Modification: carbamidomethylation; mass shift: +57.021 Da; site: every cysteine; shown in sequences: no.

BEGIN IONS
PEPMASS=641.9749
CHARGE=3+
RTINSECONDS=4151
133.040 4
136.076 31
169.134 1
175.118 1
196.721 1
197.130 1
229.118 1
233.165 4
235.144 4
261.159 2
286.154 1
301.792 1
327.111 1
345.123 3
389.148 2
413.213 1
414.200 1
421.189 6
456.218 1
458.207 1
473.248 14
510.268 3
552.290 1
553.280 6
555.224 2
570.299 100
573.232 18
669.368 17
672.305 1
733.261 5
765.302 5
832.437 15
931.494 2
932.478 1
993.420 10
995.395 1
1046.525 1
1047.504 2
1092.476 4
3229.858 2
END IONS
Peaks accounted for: Y immonium at 136.08 | VP-CO internal at 169.13 | y1 at 175.12 | VP internal at 197.13 | LD internal at 229.12 | a2 at 233.17 | b2 at 261.16 | CPS-H2O internal at 327.11 | CPS internal at 345.12 | CLD internal at 389.15 | b3 at 421.19 | y4-NH3 at 456.22 | PSCL internal at 458.21 | y4 at 473.25 | y5-H2O at 552.29 | y5-NH3 at 553.28 | y5 at 570.30 | PSCLD internal at 573.23 | y6 at 669.37 | PSCLDV internal at 672.31 | b6 at 765.30 | y7 at 832.44 | y8 at 931.49 | b8 at 993.42 | y9 at 1046.53 | b9 at 1092.48
First choice: LFCPSCLDVYVPPNSR (99%)
Chemical formula: C85H130N22O25S2
Calculated mass: 1922.9019 Da
Share of listed intensity explained: 89%
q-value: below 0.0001
Organism: Sordaria macrospora
Order not shown by the fragments: L1-F2, P4-C6, P13-S15

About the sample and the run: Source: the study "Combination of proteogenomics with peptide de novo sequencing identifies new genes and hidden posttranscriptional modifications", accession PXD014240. Species sampled: Sordaria macrospora. Sample details: strain: R19027 (wild type); genotype: wild type; genome: PRJNA391581; material: mycelium; time: 7 days; medium: BMM liquid medium; method: trypsin digestion, pH 8. The proteins were cleaved with trypsin.